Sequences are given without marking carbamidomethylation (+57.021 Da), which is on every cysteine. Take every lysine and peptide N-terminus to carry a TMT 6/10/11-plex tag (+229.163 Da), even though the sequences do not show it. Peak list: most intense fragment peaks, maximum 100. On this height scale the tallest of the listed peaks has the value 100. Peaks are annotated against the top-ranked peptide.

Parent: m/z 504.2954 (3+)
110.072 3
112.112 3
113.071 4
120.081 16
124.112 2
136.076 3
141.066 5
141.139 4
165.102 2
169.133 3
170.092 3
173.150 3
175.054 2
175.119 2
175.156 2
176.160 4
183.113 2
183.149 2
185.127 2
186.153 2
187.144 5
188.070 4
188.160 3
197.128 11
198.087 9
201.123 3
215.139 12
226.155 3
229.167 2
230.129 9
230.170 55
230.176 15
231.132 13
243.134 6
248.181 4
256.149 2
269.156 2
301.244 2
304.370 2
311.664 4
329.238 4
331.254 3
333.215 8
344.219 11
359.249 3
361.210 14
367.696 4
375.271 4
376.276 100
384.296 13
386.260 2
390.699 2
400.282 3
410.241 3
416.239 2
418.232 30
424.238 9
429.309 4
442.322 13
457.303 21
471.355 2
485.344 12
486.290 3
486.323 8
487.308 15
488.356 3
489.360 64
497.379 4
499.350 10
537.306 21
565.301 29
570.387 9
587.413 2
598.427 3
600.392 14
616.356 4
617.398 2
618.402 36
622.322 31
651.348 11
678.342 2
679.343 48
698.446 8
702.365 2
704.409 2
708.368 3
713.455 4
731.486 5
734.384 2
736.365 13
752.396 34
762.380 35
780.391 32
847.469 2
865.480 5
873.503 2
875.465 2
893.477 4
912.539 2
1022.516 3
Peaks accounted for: Imm-F at 120.081, internal-TL-CO at 187.144, internal-TL-H2O at 197.128, internal-TL at 215.139, intact tag at 230.170, internal-LE at 243.134, a1 at 333.215, y1-NH3 at 359.249, b1 at 361.210, y1 at 376.276, b2 at 418.232, y2 at 489.360, a3 at 537.306, b3 at 565.301, y3-H2O at 600.392, y3 at 618.402, b4 at 622.322, a5 at 651.348, b5 at 679.343, y4 at 731.486, a6 at 752.396, b6-H2O at 762.380, b6 at 780.391, a7 at 865.480, b7-H2O at 875.465, b7 at 893.477, b8 at 1022.516
Ranked matches:
  MGFGGTLEIK - 99%
PTMs: only the fixed ones
Molecular formula: C63[13C]8H117N13[15N]2O18S
Precursor error: +0.9 ppm
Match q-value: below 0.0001
Species: Homo sapiens
Precursor neutral mass: 1509.864 Da

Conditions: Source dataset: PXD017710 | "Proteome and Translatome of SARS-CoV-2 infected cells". The sample analysed here came from Homo sapiens. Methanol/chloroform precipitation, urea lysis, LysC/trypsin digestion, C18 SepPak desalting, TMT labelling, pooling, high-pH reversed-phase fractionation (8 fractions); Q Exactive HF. Conditions of this sample: run type: fraction series; material: cells; fraction: 6. Protease used: trypsin. Spectra from Q Exactive HF, fragmentation method HCD.